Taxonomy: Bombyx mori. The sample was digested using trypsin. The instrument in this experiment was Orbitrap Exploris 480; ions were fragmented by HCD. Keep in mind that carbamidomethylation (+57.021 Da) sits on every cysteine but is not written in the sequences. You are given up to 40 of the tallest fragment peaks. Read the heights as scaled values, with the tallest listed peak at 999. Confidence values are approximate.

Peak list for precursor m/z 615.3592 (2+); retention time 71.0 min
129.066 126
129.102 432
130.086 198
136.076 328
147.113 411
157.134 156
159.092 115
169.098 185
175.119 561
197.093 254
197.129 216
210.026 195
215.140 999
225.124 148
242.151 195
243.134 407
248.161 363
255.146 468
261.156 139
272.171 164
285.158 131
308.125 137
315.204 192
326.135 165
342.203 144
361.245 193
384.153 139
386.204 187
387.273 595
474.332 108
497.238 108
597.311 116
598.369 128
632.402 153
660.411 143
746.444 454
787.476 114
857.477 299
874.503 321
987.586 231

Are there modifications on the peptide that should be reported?
No modifications to list.

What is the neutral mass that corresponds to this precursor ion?
Result 1228.704 Da; calc: (m/z − 1.00728) × 2.

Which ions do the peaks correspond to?
129.10 = y1-H2O, 130.09 = y1-NH3, 147.11 = y1, 215.14 = a2, 225.12 = b2-H2O, 242.15 = int(LQ), 243.13 = b2, 248.16 = y2, 361.25 = y3, 386.20 = int(NSAL), 474.33 = y4, 632.40 = y6, 746.44 = y7, 857.48 = y8-NH3, 874.50 = y8, 987.59 = y9

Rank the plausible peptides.
ELLQNSALITK
Probability correct: 99%

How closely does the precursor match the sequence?
m/z calculated: 615.3586. Resulting error: +0.9 ppm.